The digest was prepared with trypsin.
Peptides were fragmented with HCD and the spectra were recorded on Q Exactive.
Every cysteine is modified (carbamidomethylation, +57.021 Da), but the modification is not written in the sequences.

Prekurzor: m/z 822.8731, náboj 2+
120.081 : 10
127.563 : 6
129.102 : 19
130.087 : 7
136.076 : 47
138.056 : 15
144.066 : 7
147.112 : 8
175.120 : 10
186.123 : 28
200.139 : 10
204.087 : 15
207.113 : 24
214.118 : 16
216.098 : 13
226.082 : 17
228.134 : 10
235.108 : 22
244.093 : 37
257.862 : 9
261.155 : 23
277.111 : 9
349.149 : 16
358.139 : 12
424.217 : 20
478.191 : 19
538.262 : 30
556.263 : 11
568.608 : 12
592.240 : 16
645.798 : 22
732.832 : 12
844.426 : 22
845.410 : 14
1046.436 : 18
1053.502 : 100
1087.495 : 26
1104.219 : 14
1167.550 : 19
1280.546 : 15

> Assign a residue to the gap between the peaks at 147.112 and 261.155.
The separation is 114.043, consistent with asparagine (N) at residue mass 114.043.

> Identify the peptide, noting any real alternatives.
* YANENPGDFVNYNK: almost certain, 99%

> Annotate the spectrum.
120.081,immonium F
129.102,y1-H2O
130.087,y1-NH3
136.076,immonium Y
147.112,y1
186.123,internal VN-CO
207.113,a2
214.118,internal VN
216.098,internal NE-CO
226.082,internal NE-H2O
235.108,b2
244.093,internal NE
261.155,y2
349.149,b3
424.217,y3
478.191,b4
538.262,y4
592.240,b5
732.832,y13-NH3(2+)
1053.502,y9
1167.550,y10

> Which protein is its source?
Inactive phospholipase C-like protein 2 (Plcl2, Q8K394), residues 657 to 670.

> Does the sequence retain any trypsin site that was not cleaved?
Missed sites: 0.

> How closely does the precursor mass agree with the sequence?
The m/z should be 822.8681 in theory, so the error is +6.1 ppm.